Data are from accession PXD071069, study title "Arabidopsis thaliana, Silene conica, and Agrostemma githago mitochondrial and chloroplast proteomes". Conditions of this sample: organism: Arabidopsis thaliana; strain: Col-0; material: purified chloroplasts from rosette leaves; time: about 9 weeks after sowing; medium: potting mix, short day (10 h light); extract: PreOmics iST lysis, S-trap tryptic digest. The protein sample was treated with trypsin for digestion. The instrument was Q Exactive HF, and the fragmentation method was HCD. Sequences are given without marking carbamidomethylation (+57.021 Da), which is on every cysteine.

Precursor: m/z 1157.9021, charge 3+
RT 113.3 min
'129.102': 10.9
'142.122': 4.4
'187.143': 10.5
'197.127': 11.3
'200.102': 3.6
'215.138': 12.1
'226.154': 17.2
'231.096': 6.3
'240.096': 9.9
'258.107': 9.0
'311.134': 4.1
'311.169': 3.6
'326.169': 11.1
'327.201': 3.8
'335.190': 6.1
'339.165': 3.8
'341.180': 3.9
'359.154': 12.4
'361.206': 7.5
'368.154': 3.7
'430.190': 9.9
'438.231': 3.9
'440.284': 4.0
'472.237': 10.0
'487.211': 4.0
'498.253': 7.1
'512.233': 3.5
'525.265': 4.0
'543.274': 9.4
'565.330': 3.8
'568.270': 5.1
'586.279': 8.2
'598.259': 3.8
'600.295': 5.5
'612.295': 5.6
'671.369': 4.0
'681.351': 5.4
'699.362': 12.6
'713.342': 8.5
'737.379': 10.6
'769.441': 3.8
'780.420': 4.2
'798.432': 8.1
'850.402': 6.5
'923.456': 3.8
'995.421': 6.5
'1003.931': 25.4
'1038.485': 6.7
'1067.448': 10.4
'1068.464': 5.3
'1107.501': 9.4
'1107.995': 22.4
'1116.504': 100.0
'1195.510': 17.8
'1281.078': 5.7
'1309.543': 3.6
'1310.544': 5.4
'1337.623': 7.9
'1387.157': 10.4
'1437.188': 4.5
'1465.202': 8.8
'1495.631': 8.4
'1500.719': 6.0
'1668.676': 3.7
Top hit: ITEQAGVVLTLDPKPIEGDWNGAGCHTNYSTK
Confidence: 99%
Modifications: only the fixed ones; Molecular formula: C151H235N41O51S; Precursor error: +2.0 ppm; Intensity explained: 85%; Cleavages seen: 18 of 31; Stretches of unproven order: I1-T2, E3-Q4, T10-D12, P13-K14, P15-D19, G22-A23, G24-C25, S30-K32
Annotated peaks: 129.102 is y1-18; 187.143 is a2; 197.127 is b2-18; 200.102 is int. QA; 215.138 is b2; 226.154 is int. PK; 231.096 is int. TE; 240.096 is int. EQ-18; 258.107 is int. EQ; 326.169 is b3-18; 327.201 is int. AGVV; 335.190 is y3; 341.180 is int. DPK; 359.154 is int. TEQ; 430.190 is int. TEQA; 438.231 is int. DPKP; 472.237 is b4; 498.253 is y4; 512.233 is int. PIEGD; 525.265 is b5-18; 543.274 is b5; 565.330 is int. PKPIE; 598.259 is y11^2; 600.295 is b6; 612.295 is y5; 671.369 is a7; 681.351 is b7-18; 699.362 is b7; 713.342 is y6; 780.420 is b8-18; 798.432 is b8; 850.402 is y7; 995.421 is y18-17^2; 1003.931 is y18^2; 1067.448 is y9; 1107.501 is y20-18^2; 1107.995 is y20-17^2; 1116.504 is y20^2; 1195.510 is y11; 1281.078 is y23^2; 1309.543 is y12; 1310.544 is y12 M+1; 1337.623 is y24^2; 1387.157 is y25^2; 1465.202 is y27^2; 1495.631 is y13; 1500.719 is y28^2